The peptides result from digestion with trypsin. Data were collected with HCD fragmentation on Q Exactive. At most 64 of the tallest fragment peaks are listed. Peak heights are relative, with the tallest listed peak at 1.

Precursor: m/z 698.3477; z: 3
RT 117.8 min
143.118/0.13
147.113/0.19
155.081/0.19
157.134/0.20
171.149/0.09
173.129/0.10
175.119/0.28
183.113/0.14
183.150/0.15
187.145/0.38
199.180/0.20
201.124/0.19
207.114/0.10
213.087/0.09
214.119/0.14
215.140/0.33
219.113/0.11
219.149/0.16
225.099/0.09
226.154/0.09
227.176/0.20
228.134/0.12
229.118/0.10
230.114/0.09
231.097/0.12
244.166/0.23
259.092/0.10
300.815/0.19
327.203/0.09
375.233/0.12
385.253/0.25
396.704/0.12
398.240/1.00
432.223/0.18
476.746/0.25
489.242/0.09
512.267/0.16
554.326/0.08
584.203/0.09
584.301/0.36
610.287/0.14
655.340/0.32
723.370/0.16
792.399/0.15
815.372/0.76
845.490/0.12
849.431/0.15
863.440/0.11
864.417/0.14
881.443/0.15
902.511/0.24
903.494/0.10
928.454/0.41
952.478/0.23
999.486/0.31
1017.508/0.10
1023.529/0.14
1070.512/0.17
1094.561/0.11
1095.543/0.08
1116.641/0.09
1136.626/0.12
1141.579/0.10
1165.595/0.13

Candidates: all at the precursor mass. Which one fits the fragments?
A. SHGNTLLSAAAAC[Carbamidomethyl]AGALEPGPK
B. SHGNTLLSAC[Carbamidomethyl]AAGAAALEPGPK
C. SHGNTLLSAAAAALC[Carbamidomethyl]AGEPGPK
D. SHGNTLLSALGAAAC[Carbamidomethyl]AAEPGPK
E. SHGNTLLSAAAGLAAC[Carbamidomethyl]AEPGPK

C = SHGNTLLSAAAAALC[Carbamidomethyl]AGEPGPK.

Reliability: 0.90
What each peak is:
m/z 147.11: y1
m/z 155.08: PG internal
m/z 173.13: LS-CO internal
m/z 183.11: LS-H2O internal
m/z 187.15: TL-CO internal
m/z 199.18: LL-CO internal
m/z 201.12: LS internal
m/z 214.12: AAA internal
m/z 215.14: TL internal
m/z 225.10: b2
m/z 226.15: y2-H2O
m/z 227.18: LL internal
m/z 230.11: SAA internal
m/z 244.17: y2
m/z 327.20: AAAL internal
m/z 396.70: b8-H2O^2
m/z 398.24: y4
m/z 432.22: b9-H2O^2
m/z 476.75: b10^2
m/z 512.27: b11^2
m/z 584.30: y6
m/z 610.29: b6
m/z 655.34: y7
m/z 723.37: b7
m/z 792.40: b8-H2O
m/z 815.37: y8
m/z 863.44: b9-H2O
m/z 864.42: b9-NH3
m/z 881.44: b9
m/z 928.45: y9
m/z 952.48: b10
m/z 999.49: y10
m/z 1023.53: b11
m/z 1070.51: y11
m/z 1094.56: b12
m/z 1141.58: y12
m/z 1165.60: b13